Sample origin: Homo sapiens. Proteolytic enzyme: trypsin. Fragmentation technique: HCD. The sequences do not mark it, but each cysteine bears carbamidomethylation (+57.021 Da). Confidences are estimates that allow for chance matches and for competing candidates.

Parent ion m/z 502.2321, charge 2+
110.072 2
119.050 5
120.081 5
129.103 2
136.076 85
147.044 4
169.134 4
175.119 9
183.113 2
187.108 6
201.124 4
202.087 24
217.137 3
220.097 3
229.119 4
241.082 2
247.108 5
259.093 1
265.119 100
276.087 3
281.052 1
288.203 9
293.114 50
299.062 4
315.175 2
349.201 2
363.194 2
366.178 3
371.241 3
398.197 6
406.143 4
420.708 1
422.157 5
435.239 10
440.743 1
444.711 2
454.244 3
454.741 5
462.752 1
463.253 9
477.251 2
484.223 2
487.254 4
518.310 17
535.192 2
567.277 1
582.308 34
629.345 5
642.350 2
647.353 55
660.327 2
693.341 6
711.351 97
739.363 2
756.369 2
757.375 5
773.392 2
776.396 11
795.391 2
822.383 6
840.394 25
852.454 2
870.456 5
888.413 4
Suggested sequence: YEEFM[+15.9949]LR (confidence 99%)
Chemical formula: C45H66N10O14S
Neutral mass: 1002.450 Da
Order not fixed by the main ion series: none
Fragment ions: y1 (175.119) | y2 (288.203) | y3 (435.239) | y4 (582.308) | y5 (711.351) | y6 (840.394) | b2 (293.114) | b3 (422.157) | y3-64 (371.241) | y4-64 (518.310) | y5-64 (647.353) | y5-18 (693.341) | y6-64 (776.396) | y6-18 (822.383) | a2 (265.119) | EE-18 internal (241.082) | EE internal (259.093) | Imm-F (120.081) | Imm-Y (136.076)